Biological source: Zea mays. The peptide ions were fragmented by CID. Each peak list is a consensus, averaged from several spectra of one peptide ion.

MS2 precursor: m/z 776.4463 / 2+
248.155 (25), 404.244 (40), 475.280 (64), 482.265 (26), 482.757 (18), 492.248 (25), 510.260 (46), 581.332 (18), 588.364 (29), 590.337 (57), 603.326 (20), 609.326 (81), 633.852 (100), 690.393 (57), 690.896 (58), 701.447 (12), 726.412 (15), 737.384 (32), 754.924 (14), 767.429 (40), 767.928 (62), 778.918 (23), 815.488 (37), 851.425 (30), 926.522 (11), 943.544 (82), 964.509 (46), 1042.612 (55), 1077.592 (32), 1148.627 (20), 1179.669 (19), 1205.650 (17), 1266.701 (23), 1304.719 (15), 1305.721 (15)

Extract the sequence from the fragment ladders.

The 2+ precursor at m/z 776.4463 corresponds to a neutral mass of 1550.878 Da.

With water plus a proton (19.018) as the starting point, the y ladder from the C-terminus reads:
y2 248.155: +229.137 = tentatively K + T, order unknown
y(n) 404.244: +156.089 = tentatively R, or G + V, order unknown
y(n) 475.280: +71.036 = A
y(n) 588.364: +113.084 = L/I
y(n) 701.447: +113.083 = L/I
y(n) 815.488: +114.041 = N
y(n) 943.544: +128.056 = Q
y(n) 1042.612: +99.068 = V
y(n) 1179.669: +137.057 = H
y(n) 1266.701: +87.032 = S
Intact peptide (MH+) less the final y ion: 285.18 = a gap, not read here

The b series goes from the N-terminus, and its starting value is a proton (1.007):
b(n) 510.260: +509.253 = a gap, not read here
b(n) 609.326: +99.066 = V
b(n) 737.384: +128.058 = Q
b(n) 851.425: +114.041 = N
b(n) 964.509: +113.084 = L/I
b(n) 1077.592: +113.083 = L/I
b(n) 1148.627: +71.035 = A
b(n) 1205.650: +57.023 = G
b(n) 1304.719: +99.069 = V
From the final b ion to the full peptide (MH+, water subtracted): 229.16 = tentatively K + T, order unknown

Reading, N- to C-terminus: [285.18 Da]SHVQNLLAGV[229.137 Da] (unresolved stretches are given as masses). L stands for leucine or isoleucine, which have the same mass.

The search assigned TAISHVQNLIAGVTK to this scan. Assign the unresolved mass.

- TAI: calculated 285.169, observed 285.18
- TK: calculated 229.143, observed 229.137
Its calculated mass is 1550.878 Da, and the precursor gives 1550.878.

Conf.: 99%
Explained peaks: y2 (248.16) | y4 (404.24) | y5 (475.28) | a5 (482.27) | b9 2+ (482.76) | b5-H2O (492.25) | b5 (510.26) | y11-H2O 2+ (581.33) | y6 (588.36) | y11 2+ (590.34) | b12 2+ (603.33) | b6 (609.33) | y12 2+ (633.85) | y13 2+ (690.39) | y13 2+ isotope (690.90) | y7 (701.45) | b7 (737.38) | precursor-H2O 2+ (767.43) | precursor-NH3 2+ (767.93) | y8 (815.49) | b8 (851.43) | y9-NH3 (926.52) | y9 (943.54) | b9 (964.51) | y10 (1042.61) | b10 (1077.59) | b11 (1148.63) | y11 (1179.67) | b12 (1205.65) | y12 (1266.70) | b13 (1304.72) | b13 isotope (1305.72)